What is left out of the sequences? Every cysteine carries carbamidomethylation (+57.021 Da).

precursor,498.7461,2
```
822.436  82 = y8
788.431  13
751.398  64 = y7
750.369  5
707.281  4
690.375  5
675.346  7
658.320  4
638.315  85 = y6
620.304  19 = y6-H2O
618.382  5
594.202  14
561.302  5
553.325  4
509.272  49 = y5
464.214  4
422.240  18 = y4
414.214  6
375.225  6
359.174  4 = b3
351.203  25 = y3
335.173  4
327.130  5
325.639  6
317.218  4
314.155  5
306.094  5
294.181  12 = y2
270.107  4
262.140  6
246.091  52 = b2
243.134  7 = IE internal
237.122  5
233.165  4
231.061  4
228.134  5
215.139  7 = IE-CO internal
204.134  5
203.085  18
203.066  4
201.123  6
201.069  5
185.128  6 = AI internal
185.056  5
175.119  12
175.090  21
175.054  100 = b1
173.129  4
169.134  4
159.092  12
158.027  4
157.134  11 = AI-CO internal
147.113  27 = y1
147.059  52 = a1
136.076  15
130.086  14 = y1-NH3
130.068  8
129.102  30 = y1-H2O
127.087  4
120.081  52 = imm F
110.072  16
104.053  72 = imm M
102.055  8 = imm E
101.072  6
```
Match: [Carbamyl]-MAIESAGFK
Confidence: firm
Other contenders: none
Chemical formula: C43H69N11O14S
Bond coverage: 8 of 8
Species: Homo sapiens
Measured neutral mass: 995.478 Da
Order not shown by the fragments: none

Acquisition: The sample was obtained from Homo sapiens. The sample: material: cell line; strain: SNU119. Protease used: trypsin. For these spectra the fragmentation method was HCD.